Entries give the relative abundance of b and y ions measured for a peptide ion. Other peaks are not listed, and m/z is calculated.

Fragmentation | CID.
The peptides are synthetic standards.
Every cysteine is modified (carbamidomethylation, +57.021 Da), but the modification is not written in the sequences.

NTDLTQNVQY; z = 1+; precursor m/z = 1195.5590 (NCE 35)
[444.209, 3] "b(4)"; [523.251, 3] "y(4)"; [545.257, 3] "b(5)"; [651.310, 8] "y(5)";
[673.315, 11] "b(6)"; [752.357, 19] "y(6)"; [787.358, 15] "b(7)"; [865.441, 6] "y(7)";
[886.427, 100] "b(8)"; [980.468, 14] "y(8)"; [1014.485, 54] "b(9)"; [1081.516, 4] "y(9)"

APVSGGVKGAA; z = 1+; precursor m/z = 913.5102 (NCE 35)
[346.208, 9] "y(4)"; [355.198, 3] "b(4)"; [412.219, 4] "b(5)"; [445.277, 2] "y(5)";
[469.241, 7] "b(6)"; [502.298, 5] "y(6)"; [559.320, 10] "y(7)"; [568.309, 54] "b(7)";
[646.352, 37] "y(8)"; [696.404, 44] "b(8)"; [745.420, 8] "y(9)"; [753.425, 29] "b(9)";
[824.462, 100] "b(10)"; [842.473, 6] "y(10)"

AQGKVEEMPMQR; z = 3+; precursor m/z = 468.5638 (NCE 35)
[175.119, 2] "y(1)"; [200.103, 12] "b(2)"; [257.124, 2] "b(3)"; [266.139, 68] "y(4)^2+";
[303.178, 6] "y(2)"; [307.169, 2] "b(6)^2+"; [331.659, 12] "y(5)^2+"; [371.690, 9] "b(7)^2+";
[385.219, 2] "b(4)"; [396.181, 2] "y(6)^2+"; [434.218, 12] "y(3)"; [437.210, 48] "b(8)^2+";
[460.702, 5] "y(7)^2+"; [485.737, 3] "b(9)^2+"; [531.271, 100] "y(4)"; [551.257, 1] "b(10)^2+";
[602.794, 87] "y(10)^2+"; [613.330, 3] "b(6)"; [615.286, 3] "b(11)^2+"; [662.311, 6] "y(5)";
[666.824, 3] "y(11)^2+"; [742.373, 22] "b(7)"; [791.354, 2] "y(6)"; [873.413, 22] "b(8)"

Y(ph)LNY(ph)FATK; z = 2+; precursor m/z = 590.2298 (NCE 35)
[233.637, 2] "y(4)^2+"; [248.160, 11] "y(2)"; [319.198, 11] "y(3)"; [355.151, 2] "y(5)^2+";
[357.121, 45] "b(2)"; [412.173, 4] "y(6)^2+"; [466.266, 100] "y(4)"; [468.715, 8] "y(7)^2+";
[471.164, 10] "b(3)"; [709.296, 32] "y(5)"; [714.194, 42] "b(4)"; [823.339, 84] "y(6)";
[861.262, 10] "b(5)"; [932.299, 70] "b(6)"; [936.423, 21] "y(7)"; [1033.347, 9] "b(7)"

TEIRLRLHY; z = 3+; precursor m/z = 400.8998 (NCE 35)
[182.081, 27] "y(1)"; [231.098, 8] "b(2)"; [319.140, 2] "y(2)"; [385.238, 8] "b(6)^2+";
[429.259, 4] "y(6)^2+"; [432.224, 1] "y(3)"; [441.780, 8] "b(7)^2+"; [510.309, 100] "b(8)^2+";
[550.322, 29] "y(8)^2+"

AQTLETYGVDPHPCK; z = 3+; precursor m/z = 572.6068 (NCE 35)
[200.103, 6] "b(2)"; [301.151, 2] "b(3)"; [319.658, 29] "y(5)^2+"; [377.171, 3] "y(6)^2+";
[404.196, 6] "y(3)"; [414.235, 1] "b(4)"; [426.705, 1] "y(7)^2+"; [455.216, 5] "y(8)^2+";
[536.748, 3] "y(9)^2+"; [541.255, 1] "y(4)"; [543.277, 4] "b(5)"; [587.271, 6] "y(10)^2+";
[638.308, 8] "y(5)"; [651.793, 15] "y(11)^2+"; [708.335, 21] "y(12)^2+"; [753.335, 2] "y(6)";
[758.859, 100] "y(13)^2+"; [1078.505, 2] "b(10)"

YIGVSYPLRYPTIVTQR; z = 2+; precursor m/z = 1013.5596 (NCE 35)
[303.178, 4] "y(2)"; [334.176, 10] "b(3)"; [404.225, 8] "y(3)"; [433.245, 4] "b(4)";
[503.294, 12] "y(4)"; [520.277, 4] "b(5)"; [525.293, 4] "b(9)^2+"; [567.325, 4] "y(9)^2+";
[606.824, 4] "b(10)^2+"; [616.378, 10] "y(5)"; [655.351, 6] "b(11)^2+"; [672.393, 27] "y(11)^2+";
[683.340, 8] "b(6)"; [705.874, 2] "b(12)^2+"; [717.425, 6] "y(6)"; [753.925, 20] "y(12)^2+";
[762.417, 4] "b(13)^2+"; [780.393, 4] "b(7)"; [797.441, 16] "y(13)^2+"; [811.951, 6] "b(14)^2+";
[814.478, 84] "y(7)"; [846.975, 8] "y(14)^2+"; [875.486, 18] "y(15)^2+"; [893.477, 2] "b(8)";
[926.504, 4] "b(16)^2+"; [932.028, 8] "y(16)^2+"; [977.541, 100] "y(8)"; [1049.578, 47] "b(9)";
[1212.641, 33] "b(10)"; [1309.694, 12] "b(11)"; [1343.779, 6] "y(11)"; [1410.742, 12] "b(12)";
[1506.843, 4] "y(12)"; [1523.826, 33] "b(13)"; [1593.875, 4] "y(13)"; [1622.894, 61] "b(14)";
[1723.942, 16] "b(15)"; [1852.000, 51] "b(16)"

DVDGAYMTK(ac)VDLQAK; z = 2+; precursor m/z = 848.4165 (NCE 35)
[330.130, 4] "b(3)"; [346.208, 15] "y(3)"; [387.151, 4] "b(4)"; [458.188, 23] "b(5)";
[459.293, 31] "y(4)"; [538.294, 4] "y(9)^2+"; [574.320, 79] "y(5)"; [619.274, 6] "b(11)^2+";
[621.251, 30] "b(6)"; [655.345, 4] "y(11)^2+"; [673.388, 72] "y(6)"; [675.816, 3] "b(12)^2+";
[683.855, 6] "y(12)^2+"; [741.369, 28] "y(13)^2+"; [752.292, 40] "b(7)"; [775.364, 1] "b(14)^2+";
[790.903, 2] "y(14)^2+"; [843.493, 3] "y(7)"; [944.541, 96] "y(8)"; [1023.445, 40] "b(9)";
[1075.582, 93] "y(9)"; [1122.514, 49] "b(10)"; [1237.541, 20] "b(11)"; [1238.645, 100] "y(10)";
[1309.682, 7] "y(11)"; [1350.625, 27] "b(12)"; [1366.703, 6] "y(12)"; [1478.683, 27] "b(13)";
[1481.730, 5] "y(13)"; [1549.720, 15] "b(14)"

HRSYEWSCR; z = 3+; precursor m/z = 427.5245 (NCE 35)
[147.587, 4] "b(2)^2+"; [175.119, 11] "y(1)"; [191.103, 5] "b(3)^2+"; [211.594, 3] "y(3)^2+";
[272.635, 13] "b(4)^2+"; [294.167, 7] "b(2)"; [304.634, 9] "y(4)^2+"; [335.150, 17] "y(2)";
[337.156, 100] "b(5)^2+"; [369.155, 1] "y(5)^2+"; [381.199, 5] "b(3)"; [422.182, 68] "y(3)";
[430.196, 1] "b(6)^2+"; [473.712, 9] "b(7)^2+"; [544.263, 13] "b(4)"; [553.727, 3] "b(8)^2+";
[572.254, 14] "y(8)^2+"; [608.261, 67] "y(4)"; [673.305, 36] "b(5)"; [737.304, 6] "y(5)";
[859.385, 2] "b(6)"; [900.367, 2] "y(6)"; [987.399, 1] "y(7)"

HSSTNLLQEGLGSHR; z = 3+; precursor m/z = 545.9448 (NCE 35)
[175.119, 7] "y(1)"; [207.093, 1] "b(4)^2+"; [225.098, 7] "b(2)"; [228.619, 3] "y(4)^2+";
[285.161, 4] "y(5)^2+"; [312.130, 7] "b(3)"; [313.672, 9] "y(6)^2+"; [320.656, 13] "b(6)^2+";
[377.198, 19] "b(7)^2+"; [378.193, 10] "y(7)^2+"; [399.210, 13] "y(3)"; [413.178, 7] "b(4)";
[441.227, 9] "b(8)^2+"; [442.223, 16] "y(8)^2+"; [456.231, 61] "y(4)"; [498.765, 25] "y(9)^2+";
[505.749, 36] "b(9)^2+"; [527.221, 76] "b(5)"; [534.259, 100] "b(10)^2+"; [555.307, 7] "y(10)^2+";
[569.315, 19] "y(5)"; [590.801, 13] "b(11)^2+"; [612.328, 12] "y(11)^2+"; [619.312, 13] "b(12)^2+";
[626.337, 54] "y(6)"; [640.305, 67] "b(6)"; [662.852, 16] "y(12)^2+"; [706.368, 43] "y(13)^2+";
[731.358, 15] "b(14)^2+"; [749.884, 22] "y(14)^2+"; [753.389, 33] "b(7)"; [755.379, 61] "y(7)";
[881.448, 6] "b(8)"; [883.438, 28] "y(8)"; [1010.490, 1] "b(9)"; [1067.512, 9] "b(10)"

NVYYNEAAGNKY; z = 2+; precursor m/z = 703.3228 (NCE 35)
[214.119, 17] "b(2)"; [310.176, 10] "y(2)"; [312.161, 6] "y(6)^2+"; [376.682, 4] "y(7)^2+";
[377.182, 31] "b(3)"; [424.219, 8] "y(3)"; [433.704, 4] "y(8)^2+"; [481.241, 40] "y(4)";
[515.235, 15] "y(9)^2+"; [540.245, 21] "b(4)"; [552.278, 42] "y(5)"; [596.767, 38] "y(10)^2+";
[612.786, 21] "b(11)^2+"; [623.315, 25] "y(6)"; [646.301, 23] "y(11)^2+"; [654.288, 23] "b(5)";
[752.357, 10] "y(7)"; [783.331, 10] "b(6)"; [854.368, 19] "b(7)"; [866.400, 23] "y(8)";
[925.405, 17] "b(8)"; [982.427, 8] "b(9)"; [1029.464, 29] "y(9)"; [1096.469, 33] "b(10)";
[1192.527, 100] "y(10)"; [1224.564, 4] "b(11)"

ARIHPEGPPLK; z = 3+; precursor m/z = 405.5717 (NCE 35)
[147.113, 8] "y(1)"; [227.655, 5] "y(4)^2+"; [228.146, 2] "b(2)"; [239.648, 4] "b(4)^2+";
[260.197, 2] "y(2)"; [320.687, 1] "y(6)^2+"; [341.230, 2] "b(3)"; [352.696, 7] "b(6)^2+";
[357.250, 1] "y(3)"; [369.213, 100] "y(7)^2+"; [381.206, 17] "b(7)^2+"; [429.733, 26] "b(8)^2+";
[454.302, 2] "y(4)"; [478.288, 99] "b(4)"; [494.285, 3] "y(9)^2+"; [511.324, 15] "y(5)";
[534.801, 25] "b(10)^2+"; [640.366, 5] "y(6)"; [704.384, 1] "b(6)"; [737.419, 3] "y(7)";
[761.405, 1] "b(7)"